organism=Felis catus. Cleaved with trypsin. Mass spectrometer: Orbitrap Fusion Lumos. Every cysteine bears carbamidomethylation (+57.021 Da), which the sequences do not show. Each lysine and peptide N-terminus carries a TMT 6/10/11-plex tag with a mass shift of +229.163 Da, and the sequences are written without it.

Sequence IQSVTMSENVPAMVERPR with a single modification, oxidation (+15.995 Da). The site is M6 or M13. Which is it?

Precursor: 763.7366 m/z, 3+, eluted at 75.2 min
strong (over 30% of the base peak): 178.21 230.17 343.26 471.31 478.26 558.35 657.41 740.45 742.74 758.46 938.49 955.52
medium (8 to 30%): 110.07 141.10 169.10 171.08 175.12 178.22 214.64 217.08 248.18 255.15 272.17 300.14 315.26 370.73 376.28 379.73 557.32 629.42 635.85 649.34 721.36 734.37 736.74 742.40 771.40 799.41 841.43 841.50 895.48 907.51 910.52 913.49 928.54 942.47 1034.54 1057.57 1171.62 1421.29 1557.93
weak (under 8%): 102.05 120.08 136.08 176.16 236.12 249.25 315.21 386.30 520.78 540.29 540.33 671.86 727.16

M6 fits y8++ at 478.26, y11++ at 649.34 and y8 at 955.52; the alternative, M13, fails to. The location is M6: IQSVTM(ox)SENVPAMVERPR.

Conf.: firm
Peak identities:
175.12,y1 +R
272.17,y2 +P
214.64,y3++ +R
557.32,y4 +E
955.52,y8
478.26,y8++
649.34,y11++ +ENV
343.26,b1 +I
471.31,b2 +Q
558.35,b3 +S
657.41,b4 +V
758.46,b5 +T
255.15,y2-NH3
540.29,y4-NH3
938.49,y8-NH3
540.33,b3-H2O
740.45,b5-H2O
841.50,b6-CH4SO
1057.57,b8-CH4SO
1171.62,b9-CH4SO
315.26,a1
629.42,a4
742.40,precursor-CH4SO+++
141.10,int(PA-CO)
169.10,int(PA)
217.08,int(SE)
300.14,int(PAM)
102.05,imm. E
230.17,cleaved tag